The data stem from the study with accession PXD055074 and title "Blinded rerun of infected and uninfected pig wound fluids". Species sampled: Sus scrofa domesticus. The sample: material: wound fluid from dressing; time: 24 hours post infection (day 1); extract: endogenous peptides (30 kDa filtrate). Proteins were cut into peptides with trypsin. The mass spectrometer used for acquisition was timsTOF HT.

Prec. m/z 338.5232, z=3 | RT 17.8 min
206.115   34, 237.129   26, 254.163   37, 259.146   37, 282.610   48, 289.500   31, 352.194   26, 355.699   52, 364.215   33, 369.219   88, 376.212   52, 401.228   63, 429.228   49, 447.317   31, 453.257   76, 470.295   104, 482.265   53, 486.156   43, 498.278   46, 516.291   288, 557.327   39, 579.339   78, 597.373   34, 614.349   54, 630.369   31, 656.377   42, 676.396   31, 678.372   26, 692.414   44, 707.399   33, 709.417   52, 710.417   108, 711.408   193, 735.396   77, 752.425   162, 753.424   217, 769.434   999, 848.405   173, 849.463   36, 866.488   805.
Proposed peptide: FPPRFPPR
Confidence: good
Next best: none
Chemical formula: C50H72N14O9
Mass error: -12.7 ppm
Share of listed intensity explained: 56%
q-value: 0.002
Neutral mass: 1012.548 Da
Order not fixed by the main ion series: P3-R4, P6-R8
Peak labels:
206.115   34 unassigned, 237.129   26 unassigned, 254.163   37 unassigned, 259.146   37 unassigned, 282.610   48 unassigned, 289.500   31 y7^3, 352.194   26 y3-NH3, 355.699   52 unassigned, 364.215   33 unassigned, 369.219   88 y3, 376.212   52 unassigned, 401.228   63 unassigned, 429.228   49 unassigned, 447.317   31 unassigned, 453.257   76 unassigned, 470.295   104 unassigned, 482.265   53 unassigned, 486.156   43 unassigned, 498.278   46 b4, 516.291   288 y4, 557.327   39 unassigned, 579.339   78 unassigned, 597.373   34 unassigned, 614.349   54 unassigned, 630.369   31 unassigned, 656.377   42 unassigned, 676.396   31 unassigned, 678.372   26 unassigned, 692.414   44 unassigned, 707.399   33 unassigned, 709.417   52 unassigned, 710.417   108 unassigned, 711.408   193 unassigned, 735.396   77 unassigned, 752.425   162 y6-NH3, 753.424   217 unassigned, 769.434   999 y6, 848.405   173 unassigned, 849.463   36 y7-NH3, 866.488   805 y7.